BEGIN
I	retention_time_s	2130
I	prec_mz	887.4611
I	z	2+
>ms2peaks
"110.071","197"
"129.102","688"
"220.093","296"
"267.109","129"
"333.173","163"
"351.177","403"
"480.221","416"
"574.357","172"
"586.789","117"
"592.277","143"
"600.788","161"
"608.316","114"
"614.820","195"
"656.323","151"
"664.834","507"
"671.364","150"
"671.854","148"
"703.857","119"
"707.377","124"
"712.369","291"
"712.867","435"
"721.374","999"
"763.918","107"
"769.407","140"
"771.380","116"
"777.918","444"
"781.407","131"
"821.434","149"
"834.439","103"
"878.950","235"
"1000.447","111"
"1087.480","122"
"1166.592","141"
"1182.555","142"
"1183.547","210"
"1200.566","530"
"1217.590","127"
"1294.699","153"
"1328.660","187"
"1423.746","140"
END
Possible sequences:
1) VNHEKYDNSLKIISN (99%)
Formula: C77H124N22O26
Calculated monoisotopic mass: 1772.9057 Da
Error: +1.1 ppm
Species: Homo sapiens
Order taken from the database: V1-H3, D7-N8
Matched peaks:
220.093 → y2+
333.173 → y3+
574.357 → y5+
1294.699 → y11+
1423.746 → y12+
712.369 → y12++
351.177 → b3+
480.221 → b4+
608.316 → b5+
771.380 → b6+
1000.447 → b8+
1087.480 → b9+
1200.566 → b10+
600.788 → b10++
1328.660 → b11+
664.834 → b11++
721.374 → b12++
777.918 → b13++
821.434 → b14++
703.857 → y12-NH3++
1182.555 → b10-H2O+
1183.547 → b10-NH3+
592.277 → b10-NH3++
656.323 → b11-NH3++
712.867 → b12-NH3++
769.407 → b13-NH3++
878.950 → precursor-NH3++
267.109 → internal-HE
110.071 → imm H

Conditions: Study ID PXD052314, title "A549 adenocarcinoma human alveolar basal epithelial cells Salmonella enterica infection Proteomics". The study's record names Escherichia coli and Homo sapiens. Sample conditions: strain: A549; material: cells. Sample preparation did not include digestion with a protease. Mass spectrometer Orbitrap Exploris 480, fragmentation HCD.